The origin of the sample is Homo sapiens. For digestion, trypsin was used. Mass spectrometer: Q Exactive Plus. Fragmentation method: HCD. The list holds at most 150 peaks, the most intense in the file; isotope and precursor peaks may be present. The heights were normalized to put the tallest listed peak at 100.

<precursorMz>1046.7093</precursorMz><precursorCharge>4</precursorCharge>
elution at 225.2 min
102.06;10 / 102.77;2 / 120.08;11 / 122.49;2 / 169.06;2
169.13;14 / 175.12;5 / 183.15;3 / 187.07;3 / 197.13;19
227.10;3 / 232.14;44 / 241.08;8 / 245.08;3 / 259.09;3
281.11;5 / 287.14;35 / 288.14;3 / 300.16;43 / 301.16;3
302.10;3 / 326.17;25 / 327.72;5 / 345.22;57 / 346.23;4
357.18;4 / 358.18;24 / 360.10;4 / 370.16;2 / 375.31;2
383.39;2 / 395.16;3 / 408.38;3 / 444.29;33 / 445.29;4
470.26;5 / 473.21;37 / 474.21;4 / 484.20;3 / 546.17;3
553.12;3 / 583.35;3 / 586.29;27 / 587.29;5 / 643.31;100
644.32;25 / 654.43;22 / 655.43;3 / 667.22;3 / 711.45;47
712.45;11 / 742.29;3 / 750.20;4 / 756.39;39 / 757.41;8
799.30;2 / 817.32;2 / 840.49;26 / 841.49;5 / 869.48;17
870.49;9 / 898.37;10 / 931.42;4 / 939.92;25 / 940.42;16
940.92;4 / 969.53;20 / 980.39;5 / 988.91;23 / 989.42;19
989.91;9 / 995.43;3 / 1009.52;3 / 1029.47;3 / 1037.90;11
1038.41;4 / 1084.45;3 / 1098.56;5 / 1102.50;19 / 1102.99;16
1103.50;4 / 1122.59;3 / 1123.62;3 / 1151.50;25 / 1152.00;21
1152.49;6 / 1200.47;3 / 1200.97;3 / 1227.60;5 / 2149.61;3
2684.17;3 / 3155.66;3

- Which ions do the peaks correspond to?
  y1 (175.12); y2 (232.14); y3 (345.22); y4 (444.29); y6 (654.43); y6++ (327.72); y7 (711.45); y8 (840.49); y9 (969.53); y10 (1098.56); y11 (1227.60); y18++ (1037.90); y21++ (1200.47); b2 (287.14); b3 (358.18); b4 (473.21); b5 (586.29); b6 (643.31); b7 (756.39); b8 (869.48); y18-H3PO4++ (988.91); y21-H3PO4++ (1151.50); b10-H2O (1009.52); VP-CO internal (169.13); AD internal (187.07); VP internal (197.13); EP internal (227.10); EE-H2O internal (241.08); ED internal (245.08); EE internal (259.09); LAD internal (300.16); GED internal (302.10); EVP internal (326.17); ADLG internal (357.18); EDD internal (360.10); immonium E (102.06); b2 isotope (288.14); LAD internal isotope (301.16); y3 isotope (346.23); y4 isotope (445.29); b4 isotope (474.21); b5 isotope (587.29); b6 isotope (644.32); y6 isotope (655.43); y7 isotope (712.45); y8 isotope (841.49); y18-H3PO4++ isotope (989.42); y21-H3PO4++ isotope (1152.00); y21++ isotope (1200.97)

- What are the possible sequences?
  (ac)-MLADLGLIGTIGEDDEVPVEPES(ph)DS(ph)GDEEEEGPIVLGR, confident

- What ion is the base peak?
  m/z 643.31 is due to b6, that is, the first 6 residues (MLADLG), charge 1+.

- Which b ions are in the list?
  b2, b3, b4, b5, b6, b7 and b8.